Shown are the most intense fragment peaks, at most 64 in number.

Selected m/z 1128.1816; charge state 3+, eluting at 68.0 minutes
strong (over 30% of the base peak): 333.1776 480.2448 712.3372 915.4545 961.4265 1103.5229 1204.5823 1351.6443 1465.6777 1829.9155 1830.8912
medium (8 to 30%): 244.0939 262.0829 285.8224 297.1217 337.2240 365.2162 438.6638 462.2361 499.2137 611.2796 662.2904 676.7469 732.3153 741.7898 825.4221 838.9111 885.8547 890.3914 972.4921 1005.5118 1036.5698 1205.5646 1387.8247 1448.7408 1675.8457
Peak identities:
333.1776 → y3
480.2448 → y4
611.2796 → y5
712.3372 → y6
825.4221 → y7
972.4921 → y8
1103.5229 → y9
1204.5823 → y10
1351.6443 → y11
1465.6777 → y12
1675.8457 → y14
1829.9155 → y16
915.4545 → y16(2+)
499.2137 → b5
662.2904 → b6
890.3914 → b8
961.4265 → b9
462.2361 → y4-H2O
244.0939 → int(NE)
365.2162 → int(PGPI)
Peptide: NPTDAYLDAMM[+15.9949]NEAPGPINFTMFLTMFGEK - fair, 70%; or NPTDAYLDAM[+15.9949]MNEAPGPINFTMFLTMFGEK - speculative, 30%
Positional isomers that this scan does not fully resolve.
Measured neutral mass: 3381.523 Da

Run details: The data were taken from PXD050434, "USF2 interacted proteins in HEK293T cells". Source species: Homo sapiens. Sample details: strain: HEK293T; material: cells; genotype: overexpression of GFP-USF2; treatment: GFP-Trap pull-down (bait GFP-USF2); extract: GFP-Trap eluate. Protease for the digest: trypsin. Which instrument and fragmentation? Orbitrap Exploris 240 and HCD.